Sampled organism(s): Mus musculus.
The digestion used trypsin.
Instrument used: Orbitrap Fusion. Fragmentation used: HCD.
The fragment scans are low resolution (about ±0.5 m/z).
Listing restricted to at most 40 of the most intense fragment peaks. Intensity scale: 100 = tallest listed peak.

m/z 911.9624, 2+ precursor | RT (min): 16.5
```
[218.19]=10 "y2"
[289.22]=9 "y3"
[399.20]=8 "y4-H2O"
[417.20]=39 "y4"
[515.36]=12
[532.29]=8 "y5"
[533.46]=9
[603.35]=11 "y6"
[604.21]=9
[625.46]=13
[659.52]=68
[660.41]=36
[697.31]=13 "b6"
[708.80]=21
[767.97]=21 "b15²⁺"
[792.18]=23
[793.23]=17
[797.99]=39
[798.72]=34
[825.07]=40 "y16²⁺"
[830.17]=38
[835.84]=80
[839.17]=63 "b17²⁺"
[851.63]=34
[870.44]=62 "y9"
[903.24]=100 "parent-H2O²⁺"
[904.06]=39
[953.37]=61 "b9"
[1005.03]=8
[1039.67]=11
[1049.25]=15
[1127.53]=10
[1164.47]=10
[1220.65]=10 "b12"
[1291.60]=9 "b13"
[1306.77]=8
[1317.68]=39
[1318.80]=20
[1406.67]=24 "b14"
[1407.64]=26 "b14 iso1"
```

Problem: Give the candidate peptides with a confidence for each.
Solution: SSRHTQGAQPGLADQAAK
Confidence in the match: confident, 99%

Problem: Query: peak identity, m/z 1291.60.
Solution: It is b13 at m/z 1291.60: the first 13 residues (SSRHTQGAQPGLA), charge 1+.

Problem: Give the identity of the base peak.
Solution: The ion parent-H2O²⁺ accounts for m/z 903.24: the whole peptide after loss of water.